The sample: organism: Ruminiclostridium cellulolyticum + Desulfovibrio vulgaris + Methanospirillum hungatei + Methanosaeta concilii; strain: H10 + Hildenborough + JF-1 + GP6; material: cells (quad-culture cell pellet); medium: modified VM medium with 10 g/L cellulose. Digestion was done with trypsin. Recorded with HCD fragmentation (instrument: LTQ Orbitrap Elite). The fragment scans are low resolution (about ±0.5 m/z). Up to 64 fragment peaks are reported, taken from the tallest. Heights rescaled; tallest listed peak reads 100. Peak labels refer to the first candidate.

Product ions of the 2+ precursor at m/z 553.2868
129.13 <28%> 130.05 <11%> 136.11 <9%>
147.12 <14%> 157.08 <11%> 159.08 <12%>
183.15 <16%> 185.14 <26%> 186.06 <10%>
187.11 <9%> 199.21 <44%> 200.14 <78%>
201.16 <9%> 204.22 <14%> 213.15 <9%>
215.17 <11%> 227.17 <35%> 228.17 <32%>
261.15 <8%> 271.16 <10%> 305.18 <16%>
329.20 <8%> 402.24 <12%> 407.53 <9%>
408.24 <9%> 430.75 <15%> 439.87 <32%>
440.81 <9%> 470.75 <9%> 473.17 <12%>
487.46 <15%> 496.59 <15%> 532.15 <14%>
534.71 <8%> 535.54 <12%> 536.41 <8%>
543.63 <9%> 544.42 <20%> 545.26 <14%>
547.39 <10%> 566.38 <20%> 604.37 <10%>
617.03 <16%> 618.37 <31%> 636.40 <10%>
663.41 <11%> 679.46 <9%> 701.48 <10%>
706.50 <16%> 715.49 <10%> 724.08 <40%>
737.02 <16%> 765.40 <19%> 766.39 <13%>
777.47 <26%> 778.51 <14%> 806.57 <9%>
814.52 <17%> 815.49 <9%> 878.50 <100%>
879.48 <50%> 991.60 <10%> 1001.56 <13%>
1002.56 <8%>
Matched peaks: y1 at 147.12, y2 at 204.22, y3 at 305.18, y6 at 663.41, y7 at 777.47, y8 at 878.50, y8++ at 439.87, y9 at 991.60, b3 at 329.20, y1-H2O at 129.13, a2 at 200.14, p-H2O++ at 544.42, y7 iso1 at 778.51, y8 iso1 at 879.48
Best hit: NLTNMNITGK
ID confidence: 99%
Mods: none
Precursor error: -0.6 ppm
Matched intensity: 37%
Cleavages seen: 7 of 9
Protein's organism: Ruminiclostridium cellulolyticum
Neutral mass: 1104.559 Da